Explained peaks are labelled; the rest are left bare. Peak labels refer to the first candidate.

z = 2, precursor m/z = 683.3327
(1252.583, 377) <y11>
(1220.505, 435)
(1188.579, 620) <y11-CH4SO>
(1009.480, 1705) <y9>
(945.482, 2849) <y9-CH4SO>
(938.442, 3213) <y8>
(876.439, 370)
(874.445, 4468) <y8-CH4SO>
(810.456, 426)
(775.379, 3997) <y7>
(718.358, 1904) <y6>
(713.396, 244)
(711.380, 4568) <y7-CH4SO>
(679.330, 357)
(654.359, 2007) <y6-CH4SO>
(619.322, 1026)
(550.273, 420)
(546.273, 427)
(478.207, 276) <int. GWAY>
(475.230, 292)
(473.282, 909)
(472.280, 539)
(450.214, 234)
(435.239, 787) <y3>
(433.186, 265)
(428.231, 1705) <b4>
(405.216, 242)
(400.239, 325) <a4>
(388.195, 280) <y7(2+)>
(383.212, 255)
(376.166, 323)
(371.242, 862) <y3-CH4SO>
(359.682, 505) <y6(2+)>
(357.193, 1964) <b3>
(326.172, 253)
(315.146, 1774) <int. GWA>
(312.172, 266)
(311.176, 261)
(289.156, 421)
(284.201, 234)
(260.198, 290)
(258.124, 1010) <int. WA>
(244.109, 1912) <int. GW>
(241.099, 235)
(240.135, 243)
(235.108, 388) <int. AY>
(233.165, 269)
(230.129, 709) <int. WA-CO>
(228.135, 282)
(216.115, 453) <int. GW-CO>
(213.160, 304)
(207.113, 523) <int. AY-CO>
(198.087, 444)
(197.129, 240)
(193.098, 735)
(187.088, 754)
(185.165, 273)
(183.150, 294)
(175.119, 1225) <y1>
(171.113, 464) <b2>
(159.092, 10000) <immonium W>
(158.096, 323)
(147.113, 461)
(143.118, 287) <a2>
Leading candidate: IGWAYGPADLM[+15.9949]R [secure]
Elemental formula: C62H92N16O17S; Calculated mass: 1364.6547 Da; Mass error: -2.8 ppm; Matched intensity: 79%; Bonds covered: 8 of 11; Source protein: Aminotransferase class I/classII large domain-containing protein (101742893, A0A8R2ANJ4); Neutral mass: 1364.651 Da

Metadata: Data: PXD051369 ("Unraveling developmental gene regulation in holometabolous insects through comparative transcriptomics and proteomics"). Sample from Bombyx mori. For digestion, trypsin was used. The mass spectrometer used was Orbitrap Exploris 480, with HCD as the fragmentation method.